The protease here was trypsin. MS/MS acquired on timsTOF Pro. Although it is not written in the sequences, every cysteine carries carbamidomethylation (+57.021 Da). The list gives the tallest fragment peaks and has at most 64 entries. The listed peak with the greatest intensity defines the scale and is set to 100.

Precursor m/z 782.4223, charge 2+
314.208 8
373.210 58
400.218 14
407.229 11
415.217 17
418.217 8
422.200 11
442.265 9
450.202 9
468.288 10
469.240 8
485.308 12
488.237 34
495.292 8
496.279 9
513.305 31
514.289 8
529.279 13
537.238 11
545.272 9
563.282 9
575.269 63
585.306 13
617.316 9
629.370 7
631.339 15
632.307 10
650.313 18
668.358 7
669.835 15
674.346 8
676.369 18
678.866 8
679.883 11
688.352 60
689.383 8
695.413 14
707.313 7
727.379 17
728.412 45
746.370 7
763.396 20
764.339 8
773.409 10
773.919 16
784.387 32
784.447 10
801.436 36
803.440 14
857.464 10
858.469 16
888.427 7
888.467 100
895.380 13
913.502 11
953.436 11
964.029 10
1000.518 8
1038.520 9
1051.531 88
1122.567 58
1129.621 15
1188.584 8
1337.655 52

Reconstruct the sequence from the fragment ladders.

The precursor sits at m/z 782.4223 with charge 2+, so the neutral mass is 1562.830 Da.

y ladder from the C-terminus, baseline water + proton = 19.018:
y? 373.210: +354.192 = unidentified residues
y? 488.237: +115.027 = D
y? 575.269: +87.032 = S
y? 688.352: +113.083 = L/I
y? 801.436: +113.084 = L/I
y? 888.467: +87.031 = S
y? 1051.531: +163.064 = Y
y? 1122.567: +71.036 = A
y? 1337.655: +215.088 = possibly N + T, or Q + S (order not shown)
Whole peptide (MH+) minus the last y ion: 226.18 = maybe L/I + L/I

The b series is read from the N-terminus and starts from a proton (1.007):
b? 314.208: +313.201 = unidentified residues
b? 442.265: +128.057 = Q
b? 513.305: +71.040 = A
b? 676.369: +163.064 = Y
b? 763.396: +87.027 = S

Across the two ladders, b 314.208 to the complement of y 1337.655: 87.02 = S

Together the steps give {226.18}SQAYSLLSD{354.192}, with each open stretch written as its mass. L is written for L/I.

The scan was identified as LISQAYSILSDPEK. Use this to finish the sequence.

Gap 226.18 -> LI (226.168)
Gap 354.192 -> PEK (354.190)
Calculated mass 1562.819 Da; observed 1562.830 Da.

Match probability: 99%
Assignments: 888.467 is y8, 1051.531 is y9, 575.269 is y5, 688.352 is y6, 1122.567 is y10, 373.210 is y3, 1337.655 is y12, 801.436 is y7, 488.237 is y4, 513.305 is b5, 763.396 is b7, 676.369 is b6, 858.469 is b8-H2O, 400.218 is internal ISQA, 485.308 is a5, 773.409 is parent-H2O++, 450.202 is internal SQAY, 442.265 is b4, 496.279 is b5-NH3, 495.292 is b5-H2O, 314.208 is b3, 746.370 is b7-NH3